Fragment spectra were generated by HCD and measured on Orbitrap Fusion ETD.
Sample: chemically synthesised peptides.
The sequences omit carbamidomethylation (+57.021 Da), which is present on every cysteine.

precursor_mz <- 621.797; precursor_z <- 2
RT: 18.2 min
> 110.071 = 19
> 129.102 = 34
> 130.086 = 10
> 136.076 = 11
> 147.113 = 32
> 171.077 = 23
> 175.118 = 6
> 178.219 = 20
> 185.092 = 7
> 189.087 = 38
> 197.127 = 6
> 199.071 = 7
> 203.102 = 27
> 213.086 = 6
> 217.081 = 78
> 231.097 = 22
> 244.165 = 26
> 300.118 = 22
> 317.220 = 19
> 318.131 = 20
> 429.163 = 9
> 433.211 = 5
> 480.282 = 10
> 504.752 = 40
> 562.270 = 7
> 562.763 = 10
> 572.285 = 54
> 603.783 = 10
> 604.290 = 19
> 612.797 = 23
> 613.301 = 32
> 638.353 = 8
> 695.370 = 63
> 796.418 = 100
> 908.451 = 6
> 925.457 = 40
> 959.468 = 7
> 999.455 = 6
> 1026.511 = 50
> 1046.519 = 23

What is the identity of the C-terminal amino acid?
K = lysine.

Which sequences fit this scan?
TDTETGSAYAVK
Est. probability: 99%

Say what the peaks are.
147.113 (y1) | 317.220 (y3) | 480.282 (y4) | 638.353 (y6) | 695.370 (y7) | 796.418 (y8) | 925.457 (y9) | 1026.511 (y10) | 217.081 (b2) | 318.131 (b3) | 129.102 (y1-H2O) | 130.086 (y1-NH3) | 908.451 (y9-NH3) | 504.752 (y10-H2O++) | 562.270 (y11-H2O++) | 562.763 (y11-NH3++) | 199.071 (b2-H2O) | 300.118 (b3-H2O) | 429.163 (b4-H2O) | 189.087 (a2) | 612.797 (p-H2O++) | 203.102 (TE-CO internal) | 213.086 (TE-H2O internal) | 231.097 (TE internal) | 136.076 (Imm-Y) | 613.301 (p-H2O++ 13C)

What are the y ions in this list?
y1, y3, y4, y6, y7, y8, y9 and y10.

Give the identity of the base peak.
m/z 796.418 = y8; the last 8 residues (TGSAYAVK), charge 1+.